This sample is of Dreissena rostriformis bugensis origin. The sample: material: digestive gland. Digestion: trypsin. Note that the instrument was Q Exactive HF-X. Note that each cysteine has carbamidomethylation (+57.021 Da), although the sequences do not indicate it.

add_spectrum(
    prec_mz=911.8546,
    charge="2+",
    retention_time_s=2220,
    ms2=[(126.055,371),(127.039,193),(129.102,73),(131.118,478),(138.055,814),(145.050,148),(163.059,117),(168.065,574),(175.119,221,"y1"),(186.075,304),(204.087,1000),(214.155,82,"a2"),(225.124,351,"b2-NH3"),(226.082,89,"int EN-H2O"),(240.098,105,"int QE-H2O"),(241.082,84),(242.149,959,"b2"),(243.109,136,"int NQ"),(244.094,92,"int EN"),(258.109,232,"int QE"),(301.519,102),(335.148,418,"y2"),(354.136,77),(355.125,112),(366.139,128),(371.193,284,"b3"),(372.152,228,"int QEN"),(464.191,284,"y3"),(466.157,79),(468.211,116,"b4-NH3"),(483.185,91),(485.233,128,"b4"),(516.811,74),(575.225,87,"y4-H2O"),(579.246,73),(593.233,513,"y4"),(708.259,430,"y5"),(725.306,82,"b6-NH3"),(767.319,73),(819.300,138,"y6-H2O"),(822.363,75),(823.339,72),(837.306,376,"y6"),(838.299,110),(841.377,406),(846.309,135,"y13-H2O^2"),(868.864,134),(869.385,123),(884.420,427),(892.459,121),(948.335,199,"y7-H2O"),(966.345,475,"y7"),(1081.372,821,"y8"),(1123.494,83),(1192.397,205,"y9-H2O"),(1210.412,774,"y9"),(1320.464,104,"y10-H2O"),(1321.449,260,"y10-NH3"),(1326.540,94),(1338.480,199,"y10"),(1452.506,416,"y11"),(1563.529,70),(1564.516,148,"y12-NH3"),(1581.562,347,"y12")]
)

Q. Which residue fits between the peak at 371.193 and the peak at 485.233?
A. Subtraction gives 114.040, which matches the residue mass of asparagine (N) (114.043).

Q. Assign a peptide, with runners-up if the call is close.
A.
* LQENQEDEEDEECR - 99%

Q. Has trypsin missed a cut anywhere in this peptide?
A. No missed sites.

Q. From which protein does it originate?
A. Trichohyalin-plectin-homology domain-containing protein (DPMN_057901, A0A9D4C109, Dreissena polymorpha), residues 274 to 287.

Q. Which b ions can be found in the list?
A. b2, b3 and b4.